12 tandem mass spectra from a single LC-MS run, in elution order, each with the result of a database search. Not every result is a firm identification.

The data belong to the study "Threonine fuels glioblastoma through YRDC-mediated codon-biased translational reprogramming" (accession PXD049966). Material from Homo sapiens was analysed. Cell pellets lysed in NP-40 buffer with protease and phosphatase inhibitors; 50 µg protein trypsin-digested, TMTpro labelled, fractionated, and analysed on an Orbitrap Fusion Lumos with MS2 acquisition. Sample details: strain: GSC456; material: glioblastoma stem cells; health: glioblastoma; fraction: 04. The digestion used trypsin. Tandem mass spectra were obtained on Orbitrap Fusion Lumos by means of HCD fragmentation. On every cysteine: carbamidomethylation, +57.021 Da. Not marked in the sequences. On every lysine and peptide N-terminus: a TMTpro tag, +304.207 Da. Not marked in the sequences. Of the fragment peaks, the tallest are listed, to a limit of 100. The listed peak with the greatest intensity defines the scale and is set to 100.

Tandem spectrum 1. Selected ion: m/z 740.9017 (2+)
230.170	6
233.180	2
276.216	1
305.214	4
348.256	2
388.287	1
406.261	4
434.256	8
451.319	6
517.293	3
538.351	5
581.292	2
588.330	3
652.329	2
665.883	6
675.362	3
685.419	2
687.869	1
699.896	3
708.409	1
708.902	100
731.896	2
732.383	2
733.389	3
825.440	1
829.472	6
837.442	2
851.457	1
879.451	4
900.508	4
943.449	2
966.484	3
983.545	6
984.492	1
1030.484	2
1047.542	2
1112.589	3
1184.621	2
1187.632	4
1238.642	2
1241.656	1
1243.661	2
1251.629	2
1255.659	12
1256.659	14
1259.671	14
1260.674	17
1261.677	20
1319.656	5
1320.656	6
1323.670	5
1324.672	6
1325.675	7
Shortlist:
- EM(ox)ASGFSK, 90%
Mass error: -0.0 ppm | Backbone bonds with an ion: 6 of 7 | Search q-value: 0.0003 | Organism: Homo sapiens | Stretches of unproven order: S4-G5
Labelled peaks:
  305.21 cleaved tag
  406.26 a1
  434.26 b1
  451.32 y1
  517.29 b2-CH4SO
  538.35 y2
  581.29 b2
  588.33 b3-CH4SO
  652.33 b3
  675.36 b4-CH4SO
  685.42 y3
  708.90 prec-CH4SO++
  731.90 prec-H2O++
  732.38 prec-NH3++
  829.47 y5
  879.45 b6-CH4SO
  900.51 y6
  943.45 b6
  966.48 b7-CH4SO
  983.55 y7-CH4SO
  1030.48 b7
  1047.54 y7

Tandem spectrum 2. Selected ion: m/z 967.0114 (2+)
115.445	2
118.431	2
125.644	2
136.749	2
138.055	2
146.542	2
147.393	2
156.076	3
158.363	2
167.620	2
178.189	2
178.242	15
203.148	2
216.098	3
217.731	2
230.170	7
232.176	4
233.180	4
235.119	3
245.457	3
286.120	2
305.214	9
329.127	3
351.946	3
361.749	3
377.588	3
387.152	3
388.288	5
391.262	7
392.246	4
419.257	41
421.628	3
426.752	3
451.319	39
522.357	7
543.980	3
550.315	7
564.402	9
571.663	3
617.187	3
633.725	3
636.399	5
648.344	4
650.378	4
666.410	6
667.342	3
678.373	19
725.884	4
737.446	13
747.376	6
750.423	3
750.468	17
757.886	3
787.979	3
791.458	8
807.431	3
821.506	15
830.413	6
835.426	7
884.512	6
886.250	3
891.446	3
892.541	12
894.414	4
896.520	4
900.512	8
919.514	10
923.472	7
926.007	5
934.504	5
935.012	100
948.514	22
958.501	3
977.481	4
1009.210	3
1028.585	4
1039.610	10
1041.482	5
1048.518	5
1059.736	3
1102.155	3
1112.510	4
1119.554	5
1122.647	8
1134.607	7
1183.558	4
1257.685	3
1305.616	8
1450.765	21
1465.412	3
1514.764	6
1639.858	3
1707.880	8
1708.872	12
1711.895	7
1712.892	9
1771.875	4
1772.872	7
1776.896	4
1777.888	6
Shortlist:
- NPCAM(ox)FAAGEIK, 99%
Mass error: -0.6 ppm | Backbone bonds with an ion: 9 of 11 | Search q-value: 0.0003 | Organism: Homo sapiens | Stretches of unproven order: P2-C3, G9-E10
Labelled peaks:
  305.21 cleaved tag
  329.13 internal PCA
  391.26 a1
  419.26 b1
  451.32 y1
  564.40 y2
  648.34 a3
  725.88 y11-CH4SO++
  747.38 b4
  750.47 y4
  757.89 y11++
  821.51 y5
  830.41 b5-CH4SO
  892.54 y6
  894.41 b5
  935.01 prec-CH4SO++
  958.50 prec-NH3++
  977.48 b6-CH4SO
  1039.61 y7
  1041.48 b6
  1048.52 b7-CH4SO
  1112.51 b7
  1119.55 b8-CH4SO
  1122.65 y8-CH4SO
  1183.56 b8
  1257.69 y9
  1305.62 b10-CH4SO
  1450.77 y11-CH4SO
  1514.76 y11
Likely interfering peptide: SSAQLQTNYPSSDNSLYTNAK (3+, m/z 966.50): y2 522.36, b3 550.32, y3 636.40, b4 678.37, y4 737.45, b5 791.46, y5 900.51, b6 919.51, b8 1134.61

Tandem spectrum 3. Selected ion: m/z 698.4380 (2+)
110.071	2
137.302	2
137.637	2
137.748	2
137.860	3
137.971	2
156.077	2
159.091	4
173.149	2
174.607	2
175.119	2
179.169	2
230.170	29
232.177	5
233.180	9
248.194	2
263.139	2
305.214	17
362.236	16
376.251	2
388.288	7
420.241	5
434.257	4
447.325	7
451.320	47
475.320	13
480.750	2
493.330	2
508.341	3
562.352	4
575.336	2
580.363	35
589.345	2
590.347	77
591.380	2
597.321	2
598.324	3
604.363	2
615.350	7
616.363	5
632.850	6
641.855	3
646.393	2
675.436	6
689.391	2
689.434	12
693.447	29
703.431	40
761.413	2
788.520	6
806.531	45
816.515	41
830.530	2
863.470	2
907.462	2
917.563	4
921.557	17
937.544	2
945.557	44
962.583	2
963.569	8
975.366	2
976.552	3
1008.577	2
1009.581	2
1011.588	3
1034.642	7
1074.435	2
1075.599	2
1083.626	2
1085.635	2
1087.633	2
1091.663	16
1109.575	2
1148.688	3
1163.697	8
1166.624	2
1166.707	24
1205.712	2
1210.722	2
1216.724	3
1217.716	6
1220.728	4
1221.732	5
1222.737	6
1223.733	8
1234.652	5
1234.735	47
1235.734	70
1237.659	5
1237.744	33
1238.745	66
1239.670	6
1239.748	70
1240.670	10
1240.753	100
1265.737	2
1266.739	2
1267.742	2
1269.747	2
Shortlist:
- GLDLLEK, 45%
- GIDILEK, 45%
Labelled peaks, taking the likeliest candidate:
  305.21 cleaved tag
  362.24 b1
  447.33 a2
  451.32 y1
  475.32 b2
  562.35 a3
  580.36 y2
  590.35 b3
  675.44 y3-H2O
  689.43 prec-H2O++
  693.45 y3
  703.43 b4
  788.52 y4-H2O
  806.53 y4
  816.52 b5
  917.56 a6
  921.56 y5
  945.56 b6
  1034.64 y6

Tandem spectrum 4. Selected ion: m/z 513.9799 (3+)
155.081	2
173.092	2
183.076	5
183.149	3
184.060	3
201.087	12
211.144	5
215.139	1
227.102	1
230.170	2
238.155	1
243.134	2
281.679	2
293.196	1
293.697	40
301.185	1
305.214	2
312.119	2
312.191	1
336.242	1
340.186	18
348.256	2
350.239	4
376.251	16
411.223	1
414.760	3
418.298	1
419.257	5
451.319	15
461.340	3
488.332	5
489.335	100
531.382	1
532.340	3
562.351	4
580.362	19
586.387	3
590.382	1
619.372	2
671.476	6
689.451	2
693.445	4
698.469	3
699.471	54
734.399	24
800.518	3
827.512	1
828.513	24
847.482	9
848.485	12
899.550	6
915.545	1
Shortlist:
- NLSDLLEK, 99%
Mass error: +0.9 ppm | Backbone bonds with an ion: 7 of 7 | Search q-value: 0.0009 | Stretches of unproven order: none
Labelled peaks:
  281.68 y2-H2O++
  305.21 cleaved tag
  419.26 b1
  451.32 y1
  532.34 b2
  562.35 y2-H2O
  580.36 y2
  619.37 b3
  693.45 y3
  734.40 b4
  847.48 b5

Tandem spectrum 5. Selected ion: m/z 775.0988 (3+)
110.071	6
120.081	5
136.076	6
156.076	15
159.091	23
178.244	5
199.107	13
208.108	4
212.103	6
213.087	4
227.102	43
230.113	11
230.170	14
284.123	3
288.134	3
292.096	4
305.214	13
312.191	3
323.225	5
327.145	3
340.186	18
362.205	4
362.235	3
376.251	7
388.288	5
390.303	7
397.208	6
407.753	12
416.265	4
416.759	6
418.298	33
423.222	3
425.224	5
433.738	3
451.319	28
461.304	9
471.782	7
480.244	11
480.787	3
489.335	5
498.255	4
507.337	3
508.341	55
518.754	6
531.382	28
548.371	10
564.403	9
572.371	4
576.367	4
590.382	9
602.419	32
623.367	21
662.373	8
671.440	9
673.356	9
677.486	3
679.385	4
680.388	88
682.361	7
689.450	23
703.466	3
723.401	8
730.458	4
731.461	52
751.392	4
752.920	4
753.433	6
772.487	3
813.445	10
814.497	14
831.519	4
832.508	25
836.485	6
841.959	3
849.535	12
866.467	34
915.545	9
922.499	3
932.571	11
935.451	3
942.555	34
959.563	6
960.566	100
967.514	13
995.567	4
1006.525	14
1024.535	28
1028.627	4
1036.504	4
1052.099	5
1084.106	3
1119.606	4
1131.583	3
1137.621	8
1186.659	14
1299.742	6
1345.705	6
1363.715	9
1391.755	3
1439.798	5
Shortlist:
- ILAETQPELGTWGDGK, 99%
Mass error: +1.3 ppm | Backbone bonds with an ion: 14 of 15 | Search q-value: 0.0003 | Organism: Homo sapiens | Stretches of unproven order: P7-E8
Labelled peaks:
  159.09 imm(W)
  199.11 internal PE-CO
  212.10 internal TQ-H2O
  227.10 internal PE
  230.11 internal TQ
  288.13 internal TW
  305.21 cleaved tag
  312.19 y3++
  340.19 internal PEL
  390.30 a1
  397.21 internal PELG
  418.30 b1
  425.22 y5-NH3++
  433.74 y5++
  451.32 y1
  498.26 internal PELGT
  508.34 y2
  531.38 b2
  602.42 b3
  623.37 y3
  662.37 y4-H2O
  673.36 y10-H2O++
  680.39 y4
  682.36 y10++
  703.47 a4
  731.46 b4
  814.50 b5-H2O
  832.51 b5
  866.47 y5
  932.57 a6
  942.56 b6-H2O
  960.57 b6
  967.51 y6
  1006.53 y7-H2O
  1024.54 y7
  1119.61 y8-H2O
  1137.62 y8
  1186.66 b8
  1299.74 b9
  1345.71 y10-H2O
  1363.72 y10
  1439.80 b11-H2O

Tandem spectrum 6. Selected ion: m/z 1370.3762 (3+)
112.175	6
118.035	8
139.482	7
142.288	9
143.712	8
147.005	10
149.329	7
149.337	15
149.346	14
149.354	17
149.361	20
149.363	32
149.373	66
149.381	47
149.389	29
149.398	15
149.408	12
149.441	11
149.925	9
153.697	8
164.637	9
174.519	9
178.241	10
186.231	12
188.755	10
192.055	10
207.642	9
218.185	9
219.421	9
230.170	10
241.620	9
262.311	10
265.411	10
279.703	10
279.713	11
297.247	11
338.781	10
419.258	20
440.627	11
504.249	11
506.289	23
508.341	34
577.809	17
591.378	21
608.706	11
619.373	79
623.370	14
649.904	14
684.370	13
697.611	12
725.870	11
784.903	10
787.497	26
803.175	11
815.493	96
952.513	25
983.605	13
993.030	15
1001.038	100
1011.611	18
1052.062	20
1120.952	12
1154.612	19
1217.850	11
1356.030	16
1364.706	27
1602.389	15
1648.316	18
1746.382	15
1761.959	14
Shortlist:
- NSLPVPVLETYNTCDTPPPLNNLTPYRDDGK, 90%
Mass error: -0.1 ppm | Backbone bonds with an ion: 10 of 30 | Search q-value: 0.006 | Organism: Homo sapiens | Stretches of unproven order: P4-V5, P6-V7, L8-T16, P18-T24, P25-D28, G30-K31
Labelled peaks:
  419.26 b1
  506.29 b2
  508.34 y2
  577.81 y7++
  591.38 a3
  619.37 b3
  623.37 y3
  787.50 a5
  815.49 b5
  952.51 y14++
  1001.04 y15++
  1011.61 b7
  1154.61 y7
  1364.71 prec-NH3+++

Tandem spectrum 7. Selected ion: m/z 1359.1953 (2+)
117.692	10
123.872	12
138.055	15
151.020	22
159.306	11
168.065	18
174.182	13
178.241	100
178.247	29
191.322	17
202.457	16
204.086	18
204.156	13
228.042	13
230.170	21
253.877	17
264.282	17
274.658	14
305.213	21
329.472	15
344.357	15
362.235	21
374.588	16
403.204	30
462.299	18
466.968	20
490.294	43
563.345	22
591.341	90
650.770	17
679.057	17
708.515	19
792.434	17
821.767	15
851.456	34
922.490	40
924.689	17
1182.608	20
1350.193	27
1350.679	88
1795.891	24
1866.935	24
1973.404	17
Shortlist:
- GQTPYAGIENAEIYNYLIGGNR, 90%
Mass error: -0.8 ppm | Backbone bonds with an ion: 7 of 21 | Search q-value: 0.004 | Organism: Homo sapiens | Stretches of unproven order: P4-Y5, G7-N15, Y16-I18, G19-R22
Labelled peaks:
  305.21 cleaved tag
  362.24 b1
  403.20 y4
  462.30 a2
  490.29 b2
  563.35 a3
  591.34 b3
  792.43 y7
  851.46 b5
  922.49 b6
  1350.19 prec-H2O++
  1350.68 prec-NH3++
  1795.89 y16
  1866.94 y17

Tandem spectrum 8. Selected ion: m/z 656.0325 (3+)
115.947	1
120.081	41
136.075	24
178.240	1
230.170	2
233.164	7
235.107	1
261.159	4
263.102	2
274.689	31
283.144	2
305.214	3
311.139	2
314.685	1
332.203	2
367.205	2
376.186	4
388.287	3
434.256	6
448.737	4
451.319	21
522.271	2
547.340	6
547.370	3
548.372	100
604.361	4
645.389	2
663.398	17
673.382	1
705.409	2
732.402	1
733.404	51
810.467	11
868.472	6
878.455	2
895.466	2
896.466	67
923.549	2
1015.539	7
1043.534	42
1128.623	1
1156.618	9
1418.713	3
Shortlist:
- ELGEYFLFDPK, 99%
Mass error: +0.6 ppm | Backbone bonds with an ion: 10 of 10 | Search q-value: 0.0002 | Organism: Homo sapiens | Stretches of unproven order: none
Labelled peaks:
  120.08 imm(F)
  136.08 imm(Y)
  233.16 internal FL-CO
  235.11 internal FD-CO
  261.16 internal FL
  263.10 internal FD
  274.69 y2++
  283.14 internal YF-CO
  305.21 cleaved tag
  311.14 internal YF
  332.20 y3++
  376.19 internal LFD
  434.26 b1
  451.32 y1
  547.34 b2
  548.37 y2
  604.36 b3
  645.39 y3-H2O
  663.40 y3
  705.41 a4
  733.40 b4
  810.47 y4
  868.47 a5
  878.46 b5-H2O
  896.47 b5
  923.55 y5
  1015.54 a6
  1043.53 b6
  1128.62 a7
  1156.62 b7
  1418.71 b9

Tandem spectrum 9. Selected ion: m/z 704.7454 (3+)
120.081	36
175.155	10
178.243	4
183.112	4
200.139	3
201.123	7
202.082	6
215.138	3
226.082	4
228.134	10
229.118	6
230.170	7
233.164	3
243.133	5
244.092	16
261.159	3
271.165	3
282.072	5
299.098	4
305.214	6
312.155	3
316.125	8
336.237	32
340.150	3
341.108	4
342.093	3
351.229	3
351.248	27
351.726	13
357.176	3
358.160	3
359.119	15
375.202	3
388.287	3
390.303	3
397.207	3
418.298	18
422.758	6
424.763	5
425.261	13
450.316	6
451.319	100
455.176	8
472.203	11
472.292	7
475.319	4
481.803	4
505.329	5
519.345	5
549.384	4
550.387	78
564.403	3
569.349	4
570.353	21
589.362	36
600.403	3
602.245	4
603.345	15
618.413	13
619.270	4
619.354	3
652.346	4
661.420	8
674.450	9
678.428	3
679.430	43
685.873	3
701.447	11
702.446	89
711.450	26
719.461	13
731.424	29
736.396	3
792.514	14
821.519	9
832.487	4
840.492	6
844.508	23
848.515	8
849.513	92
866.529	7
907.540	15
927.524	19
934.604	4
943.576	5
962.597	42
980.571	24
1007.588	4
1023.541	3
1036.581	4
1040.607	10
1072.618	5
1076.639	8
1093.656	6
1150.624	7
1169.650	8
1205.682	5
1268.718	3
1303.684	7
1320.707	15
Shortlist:
- LGNLFLNEDLEVK, 99%
Mass error: +1.0 ppm | Backbone bonds with an ion: 12 of 12 | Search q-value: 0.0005 | Organism: Homo sapiens | Stretches of unproven order: none
Labelled peaks:
  120.08 imm(F)
  200.14 internal NL-CO
  201.12 internal DL-CO
  215.14 internal LE-CO
  226.08 internal NE-H2O
  228.13 internal NL
  229.12 internal DL
  233.16 internal LF-CO
  243.13 internal LE
  244.09 internal NE
  261.16 internal LF
  305.21 cleaved tag
  340.15 internal EDL-H2O
  341.11 internal NED-H2O
  357.18 internal LNE
  358.16 internal EDL
  359.12 internal NED
  375.20 internal NLF
  390.30 a1
  418.30 b1
  451.32 y1
  472.20 internal LNED
  475.32 b2
  550.39 y2
  589.36 b3
  661.42 y3-H2O
  674.45 a4
  679.43 y3
  702.45 b4
  792.51 y4
  821.52 a5
  832.49 b5-NH3
  849.51 b5
  907.54 y5
  934.60 a6
  962.60 b6
  1036.58 y6
  1076.64 b7
  1150.62 y7
  1205.68 b8
  1303.68 b9-NH3
  1320.71 b9

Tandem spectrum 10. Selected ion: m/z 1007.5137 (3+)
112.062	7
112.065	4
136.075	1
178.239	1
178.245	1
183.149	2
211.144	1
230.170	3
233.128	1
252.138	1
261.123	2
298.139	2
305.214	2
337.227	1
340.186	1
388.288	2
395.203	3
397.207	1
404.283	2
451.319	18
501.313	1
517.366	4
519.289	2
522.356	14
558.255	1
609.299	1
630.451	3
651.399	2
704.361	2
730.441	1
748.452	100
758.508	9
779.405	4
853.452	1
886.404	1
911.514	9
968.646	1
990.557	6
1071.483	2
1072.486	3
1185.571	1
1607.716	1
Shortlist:
- VILQPIEGIM(ox)GSDYINANYVDGYR, 90%
Mass error: -3.1 ppm | Backbone bonds with an ion: 9 of 23 | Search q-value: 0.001 | Organism: Homo sapiens | Stretches of unproven order: P5-I6, E7-I15, N16-A17, N18-Y19, V20-D21, G22-R24
Labelled peaks:
  136.08 imm(Y)
  305.21 cleaved tag
  395.20 y3
  404.28 b1
  517.37 b2
  609.30 y5
  630.45 b3
  758.51 b4
  886.40 y7
  968.65 b6
  1071.48 y9
  1072.49 y9 iso1

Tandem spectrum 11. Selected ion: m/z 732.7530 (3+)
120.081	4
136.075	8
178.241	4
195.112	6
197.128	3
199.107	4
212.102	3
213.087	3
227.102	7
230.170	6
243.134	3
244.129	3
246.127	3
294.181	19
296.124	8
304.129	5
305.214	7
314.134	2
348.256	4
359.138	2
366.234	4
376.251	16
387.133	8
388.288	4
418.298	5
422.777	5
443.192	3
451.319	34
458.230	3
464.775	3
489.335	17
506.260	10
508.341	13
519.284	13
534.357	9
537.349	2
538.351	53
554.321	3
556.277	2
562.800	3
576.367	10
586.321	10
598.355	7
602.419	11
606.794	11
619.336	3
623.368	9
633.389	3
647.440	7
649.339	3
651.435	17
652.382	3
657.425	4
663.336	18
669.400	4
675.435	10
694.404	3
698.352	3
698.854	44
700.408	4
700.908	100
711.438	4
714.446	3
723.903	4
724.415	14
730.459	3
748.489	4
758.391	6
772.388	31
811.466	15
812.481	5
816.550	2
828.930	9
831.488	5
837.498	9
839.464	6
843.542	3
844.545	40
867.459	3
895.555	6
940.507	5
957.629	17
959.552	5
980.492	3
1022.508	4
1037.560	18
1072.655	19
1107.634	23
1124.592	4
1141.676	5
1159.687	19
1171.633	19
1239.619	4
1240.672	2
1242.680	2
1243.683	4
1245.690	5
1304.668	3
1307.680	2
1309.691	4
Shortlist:
- ALLELIDSPECLSK, 99%
Mass error: +0.1 ppm | Backbone bonds with an ion: 12 of 13 | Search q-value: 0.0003 | Organism: Homo sapiens | Stretches of unproven order: E4-L5
Labelled peaks:
  296.12 internal SPE-H2O
  305.21 cleaved tag
  314.13 internal SPE
  348.26 a1
  376.25 b1
  387.13 internal PEC
  451.32 y1
  489.34 b2
  519.28 y6++
  538.35 y2
  562.80 y7++
  602.42 b3
  651.44 y3
  811.47 y4
  816.55 a5
  844.55 b5
  940.51 y5
  957.63 b6
  1037.56 y6
  1072.66 b7
  1124.59 y7
  1141.68 b8-H2O
  1159.69 b8
  1239.62 y8

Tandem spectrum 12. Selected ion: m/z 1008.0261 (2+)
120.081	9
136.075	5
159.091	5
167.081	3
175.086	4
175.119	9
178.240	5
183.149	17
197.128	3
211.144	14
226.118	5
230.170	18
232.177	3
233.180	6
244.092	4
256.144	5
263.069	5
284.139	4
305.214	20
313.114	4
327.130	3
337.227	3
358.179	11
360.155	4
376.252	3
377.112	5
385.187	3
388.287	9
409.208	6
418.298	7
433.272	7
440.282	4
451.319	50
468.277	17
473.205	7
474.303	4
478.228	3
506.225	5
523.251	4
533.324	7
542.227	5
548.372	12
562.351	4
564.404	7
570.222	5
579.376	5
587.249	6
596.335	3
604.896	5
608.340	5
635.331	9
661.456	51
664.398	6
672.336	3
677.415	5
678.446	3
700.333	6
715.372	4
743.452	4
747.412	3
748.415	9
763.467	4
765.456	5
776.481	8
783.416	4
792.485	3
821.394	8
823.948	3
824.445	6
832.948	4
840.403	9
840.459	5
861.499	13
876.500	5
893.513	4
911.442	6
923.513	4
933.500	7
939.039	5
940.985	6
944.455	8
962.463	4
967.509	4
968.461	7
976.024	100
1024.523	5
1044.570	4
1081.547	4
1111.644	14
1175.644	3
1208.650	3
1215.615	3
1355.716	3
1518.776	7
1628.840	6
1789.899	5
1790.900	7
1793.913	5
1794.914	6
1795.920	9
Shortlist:
- QYEDALM(ox)QLESVLR, 90%
Mass error: +0.5 ppm | Backbone bonds with an ion: 7 of 13 | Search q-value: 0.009 | Organism: Homo sapiens | Stretches of unproven order: E3-D4, M7-E10, S11-L13
Labelled peaks:
  136.08 imm(Y)
  175.12 y1
  305.21 cleaved tag
  433.27 b1
  474.30 y4
  596.34 b2
  840.40 b4
  911.44 b5
  976.02 prec-CH4SO++
  1024.52 b6
  1111.64 y10-CH4SO
  1175.64 y10
  1355.72 y12-CH4SO
  1518.78 y13-CH4SO